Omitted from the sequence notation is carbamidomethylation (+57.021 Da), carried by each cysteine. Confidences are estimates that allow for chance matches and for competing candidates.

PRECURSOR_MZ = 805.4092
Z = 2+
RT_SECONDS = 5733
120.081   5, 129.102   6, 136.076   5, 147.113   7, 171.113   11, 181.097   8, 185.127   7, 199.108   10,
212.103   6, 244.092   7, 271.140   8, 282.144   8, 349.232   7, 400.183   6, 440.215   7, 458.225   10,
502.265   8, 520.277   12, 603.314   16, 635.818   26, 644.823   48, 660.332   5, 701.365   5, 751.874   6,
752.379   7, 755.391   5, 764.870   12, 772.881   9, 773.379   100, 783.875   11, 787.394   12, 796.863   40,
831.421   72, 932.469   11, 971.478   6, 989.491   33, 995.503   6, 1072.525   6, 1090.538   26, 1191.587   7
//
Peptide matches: {"[Gln->pyro-Glu]-QPLPTTGTPGSEGGTVK": "secure, 99%"}
Calculated monoisotopic mass: 1608.7995 Da | Precursor mass error: +2.7 ppm | Intensity explained: 56% | Bond coverage: 8 of 16 | Protein match: Receptor activity-modifying protein 2 (RAMP2, O60895) | Position in protein: 43-59 | Organism: Homo sapiens | Neutral mass: 1608.804 Da | Residues whose order the peaks leave open: Q1-P2, P9-V16
Peak assignments:
m/z 129.10: y1-H2O
m/z 147.11: y1
m/z 171.11: PT-CO internal
m/z 181.10: a2
m/z 199.11: PT internal
m/z 244.09: EGG internal
m/z 458.23: y10-NH3++
m/z 502.27: b5-H2O
m/z 520.28: b5
m/z 603.31: b6-H2O
m/z 635.82: y14-H2O++
m/z 644.82: y14++
m/z 660.33: b7-H2O
m/z 701.37: y15++
m/z 831.42: y9
m/z 932.47: y10
m/z 971.48: y11-H2O
m/z 989.49: y11
m/z 1072.53: y12-H2O
m/z 1090.54: y12
m/z 1191.59: y13

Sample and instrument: Sample: Homo sapiens. Recorded for this sample: material: cells; strain: 143B.TK- and its rho0 derivative (mixed); method: SILAC labelling, Q Exactive; silac mix: rho0 cells versus parental 143B.TK- cells. Dissociation method: HCD.